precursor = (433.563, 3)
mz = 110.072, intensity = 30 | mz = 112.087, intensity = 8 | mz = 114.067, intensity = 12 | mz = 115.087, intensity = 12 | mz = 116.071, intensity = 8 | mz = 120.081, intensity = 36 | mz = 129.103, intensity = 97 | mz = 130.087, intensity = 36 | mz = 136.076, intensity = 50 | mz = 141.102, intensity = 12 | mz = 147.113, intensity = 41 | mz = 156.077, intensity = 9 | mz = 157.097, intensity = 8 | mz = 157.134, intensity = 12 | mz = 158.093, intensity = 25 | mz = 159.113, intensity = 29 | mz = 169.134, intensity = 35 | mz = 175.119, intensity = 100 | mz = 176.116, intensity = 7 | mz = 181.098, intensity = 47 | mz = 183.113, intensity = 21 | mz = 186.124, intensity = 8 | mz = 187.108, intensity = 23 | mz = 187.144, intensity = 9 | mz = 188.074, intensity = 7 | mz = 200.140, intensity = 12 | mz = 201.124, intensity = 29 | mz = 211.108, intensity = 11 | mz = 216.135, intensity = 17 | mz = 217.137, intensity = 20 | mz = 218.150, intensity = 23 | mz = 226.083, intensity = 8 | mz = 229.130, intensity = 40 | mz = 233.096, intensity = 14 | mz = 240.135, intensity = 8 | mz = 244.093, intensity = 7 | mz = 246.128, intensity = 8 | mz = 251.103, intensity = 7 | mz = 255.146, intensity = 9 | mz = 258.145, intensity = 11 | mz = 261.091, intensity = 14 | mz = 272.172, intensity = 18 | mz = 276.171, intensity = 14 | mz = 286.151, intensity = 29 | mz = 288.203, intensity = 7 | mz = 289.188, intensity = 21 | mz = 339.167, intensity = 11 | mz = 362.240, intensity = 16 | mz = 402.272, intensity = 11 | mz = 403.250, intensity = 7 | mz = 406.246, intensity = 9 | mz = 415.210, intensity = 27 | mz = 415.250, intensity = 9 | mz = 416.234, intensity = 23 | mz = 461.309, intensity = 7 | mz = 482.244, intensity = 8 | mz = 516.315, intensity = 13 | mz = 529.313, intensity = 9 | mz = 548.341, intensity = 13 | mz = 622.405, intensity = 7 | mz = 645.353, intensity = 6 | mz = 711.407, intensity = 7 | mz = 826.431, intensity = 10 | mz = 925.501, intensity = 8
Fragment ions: 147.113 -> y1, 362.240 -> y3, 461.309 -> y4, 548.341 -> y5, 711.407 -> y6, 826.431 -> y7, 925.501 -> y8, 129.103 -> y1-H2O, 130.087 -> y1-NH3, 217.137 -> a2, 136.076 -> imm. Y
Likeliest peptide: IMEVDYSVSKK (very strong, 99%)
Intensity explained: 25%
Backbone bonds with an ion: 7 of 10
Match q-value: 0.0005
From protein: Insulin-like growth factor 2 mRNA-binding protein 2 (Igf2bp2, Q5SF07)
Measured neutral mass: 1297.667 Da

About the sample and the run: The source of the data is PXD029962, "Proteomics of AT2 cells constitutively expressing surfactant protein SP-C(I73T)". The biological material was derived from Mus musculus. Digested with trypsin. Run on Q Exactive HF, fragmented with HCD.